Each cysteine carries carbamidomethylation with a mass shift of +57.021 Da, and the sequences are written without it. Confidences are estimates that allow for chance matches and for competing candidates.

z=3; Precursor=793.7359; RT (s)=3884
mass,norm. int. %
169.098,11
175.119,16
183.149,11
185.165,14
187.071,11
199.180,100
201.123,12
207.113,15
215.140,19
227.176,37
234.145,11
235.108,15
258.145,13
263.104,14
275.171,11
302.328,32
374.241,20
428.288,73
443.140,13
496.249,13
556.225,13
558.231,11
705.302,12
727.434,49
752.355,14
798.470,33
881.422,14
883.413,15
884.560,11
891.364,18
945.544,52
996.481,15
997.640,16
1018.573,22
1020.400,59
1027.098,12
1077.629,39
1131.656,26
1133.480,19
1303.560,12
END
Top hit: DAHYAFGEEITSIFAGLEPAIK 0.90
PTMs: none
Error: +2.7 ppm
Share of listed intensity explained: 38%
Cleavages seen: 10 of 21
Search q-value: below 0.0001
Neutral mass: 2378.186 Da
Residues the ladder does not order: D1-A2, H3-A5, G7-E8, T11-I13, G16-E18, P19-K22
Annotated peaks:
428.288	y(4)
727.434	y(7)
798.470	y(8)
945.544	y(9)
187.071	b(2)
558.231	b(5)
705.302	b(6)
891.364	b(8)
1020.400	b(9)
1133.480	b(10)
1303.560	b(12)-H2O

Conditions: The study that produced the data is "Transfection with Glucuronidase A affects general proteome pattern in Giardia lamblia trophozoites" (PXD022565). The sample was taken from Giardia duodenalis assemblage B. Conditions of this sample: strain: WBC6; material: trophozoites; genotype: wild type (untransfected); medium: modified TYI-S-33. The protease used was trypsin. For these measurements the instrument was Q Exactive HF and fragmentation was done by HCD.